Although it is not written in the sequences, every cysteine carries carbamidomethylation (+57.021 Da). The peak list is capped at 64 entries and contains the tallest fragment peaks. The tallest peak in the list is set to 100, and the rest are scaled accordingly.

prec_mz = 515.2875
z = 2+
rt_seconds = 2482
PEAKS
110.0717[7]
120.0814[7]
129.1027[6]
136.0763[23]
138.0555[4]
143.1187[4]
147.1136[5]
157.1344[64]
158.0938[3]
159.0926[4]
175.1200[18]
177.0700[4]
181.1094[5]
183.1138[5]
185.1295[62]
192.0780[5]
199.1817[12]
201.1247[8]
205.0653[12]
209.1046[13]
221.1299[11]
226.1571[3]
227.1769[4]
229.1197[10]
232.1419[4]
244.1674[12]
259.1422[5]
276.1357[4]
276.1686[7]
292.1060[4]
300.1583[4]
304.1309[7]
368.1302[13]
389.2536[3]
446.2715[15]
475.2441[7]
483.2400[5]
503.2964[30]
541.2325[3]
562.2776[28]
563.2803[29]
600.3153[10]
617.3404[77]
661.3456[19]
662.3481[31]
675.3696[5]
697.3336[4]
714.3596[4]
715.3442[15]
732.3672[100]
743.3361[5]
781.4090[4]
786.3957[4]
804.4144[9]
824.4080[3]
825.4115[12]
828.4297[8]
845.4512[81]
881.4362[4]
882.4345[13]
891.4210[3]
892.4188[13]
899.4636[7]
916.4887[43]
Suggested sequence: LALDNGGLTR (99%)
Formula: C43H76N14O15 | Calculated monoisotopic mass: 1028.5615 Da | Mass error: -1.0 ppm | Matched intensity: 60% | Protein: Inter-alpha-trypsin inhibitor heavy chain H4 isoform X1 (ITIH4, A0A6J2C4Q0) | Position in protein: 428-437 | Observed mass: 1028.560 Da
Annotated peaks: 175.1200 [y_1+] | 276.1686 [y_2+] | 389.2536 [y_3+] | 446.2715 [y_4+] | 503.2964 [y_5+] | 617.3404 [y_6+] | 732.3672 [y_7+] | 845.4512 [y_8+] | 916.4887 [y_9+] | 185.1295 [b_2+] | 158.0938 [y_1-NH3+] | 259.1422 [y_2-NH3+] | 600.3153 [y_6-NH3+] | 714.3596 [y_7-H2O+] | 715.3442 [y_7-NH3+] | 828.4297 [y_8-NH3+] | 899.4636 [y_9-NH3+] | 157.1344 [a_2+] | 201.1247 [int. LD-CO] | 229.1197 [int. LD] | 300.1583 [int. ALD]
Further peaks fit a co-eluting peptide: M[Oxidation]GYVSGWGR, charge 2, m/z 514.74; its peaks: 205.0653 [b_2+] | 232.1419 [y_2+] | 368.1302 [b_3+] | 475.2441 [y_4+] | 562.2776 [y_5+] | 661.3456 [y_6+] | 824.4080 [y_7+] | 881.4362 [y_8+]

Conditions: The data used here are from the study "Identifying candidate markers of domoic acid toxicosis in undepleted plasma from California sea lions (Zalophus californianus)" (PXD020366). Biological source: Zalophus californianus. Sample details: material: plasma, undepleted. For digestion, trypsin was used. Acquisition instrument: Orbitrap Fusion Lumos.